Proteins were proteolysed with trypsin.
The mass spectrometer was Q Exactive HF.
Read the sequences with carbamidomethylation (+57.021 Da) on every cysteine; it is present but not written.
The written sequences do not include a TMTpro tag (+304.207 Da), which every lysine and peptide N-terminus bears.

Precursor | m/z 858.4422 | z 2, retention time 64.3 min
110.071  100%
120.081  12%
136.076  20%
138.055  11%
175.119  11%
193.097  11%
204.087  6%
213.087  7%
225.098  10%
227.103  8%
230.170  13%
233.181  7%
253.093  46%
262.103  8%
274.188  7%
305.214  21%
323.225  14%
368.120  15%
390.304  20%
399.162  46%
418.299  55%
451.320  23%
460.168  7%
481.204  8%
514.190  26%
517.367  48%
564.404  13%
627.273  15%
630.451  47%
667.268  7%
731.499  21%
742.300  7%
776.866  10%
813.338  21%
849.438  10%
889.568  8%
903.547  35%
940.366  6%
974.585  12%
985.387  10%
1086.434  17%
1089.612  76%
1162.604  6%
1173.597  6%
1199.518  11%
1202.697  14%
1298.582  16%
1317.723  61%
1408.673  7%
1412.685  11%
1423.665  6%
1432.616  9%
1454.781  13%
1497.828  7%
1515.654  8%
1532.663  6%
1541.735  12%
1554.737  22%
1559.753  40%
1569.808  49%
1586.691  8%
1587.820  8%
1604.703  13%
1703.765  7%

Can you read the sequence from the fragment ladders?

The neutral mass of the precursor (m/z 858.4422, 2+) is 1714.870 Da.

y ions, from the C-terminus, starting at water plus a proton (19.018):
y2 262.103: +243.085 = a gap that may be D + Q, or E + N, or G + W (this step gives no order)
y3 399.162: +137.059 = H
y4 514.190: +115.028 = D
y5 627.273: +113.083 = L/I
y6 742.300: +115.027 = D
y7 813.338: +71.038 = A
y9 985.387: +172.049 = a gap that may be D + G (this step gives no order)
y10 1086.434: +101.047 = T
y11 1199.518: +113.084 = L/I
y12 1298.582: +99.064 = V
Remaining mass between the last y ion and MH+: 417.30 = L/I with the terminal +304.21

b series, read from the N-terminus, starting from a proton (1.007):
b1 418.299: +417.292 = L/I with the terminal +304.21
b2 517.367: +99.068 = V
b3 630.451: +113.084 = L/I
b4 731.499: +101.048 = T
b6 903.547: +172.048 = a gap that may be D + G (this step gives no order)
b7 974.585: +71.038 = A
b8 1089.612: +115.027 = D
b9 1202.697: +113.085 = L/I
b10 1317.723: +115.026 = D
b11 1454.781: +137.058 = H
b12 1569.808: +115.027 = D
Step from the last b ion to MH+ less water: 128.06 = Q

Partial sequence: LVLT[172.048 Da]ADLDHDQ. Mass does not tell L from I, so L stands for either.

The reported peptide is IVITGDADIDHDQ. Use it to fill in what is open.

GD weighs 172.048, for the gap of 172.048.
The whole peptide comes to 1714.870 Da, against 1714.870 measured.

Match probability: 0.99
Fragment annotation:
m/z 110.071: imm H
m/z 225.098: int. DH-CO
m/z 253.093: int. DH
m/z 262.103: y2
m/z 305.214: intact tag
m/z 368.120: int. DHD
m/z 390.304: a1
m/z 399.162: y3
m/z 418.299: b1
m/z 481.204: int. DIDH
m/z 514.190: y4
m/z 517.367: b2
m/z 627.273: y5
m/z 630.451: b3
m/z 731.499: b4
m/z 742.300: y6
m/z 813.338: y7
m/z 849.438: parent-H2O^2+
m/z 903.547: b6
m/z 974.585: b7
m/z 985.387: y9
m/z 1086.434: y10
m/z 1089.612: b8
m/z 1199.518: y11
m/z 1202.697: b9
m/z 1298.582: y12
m/z 1317.723: b10
m/z 1454.781: b11
m/z 1569.808: b12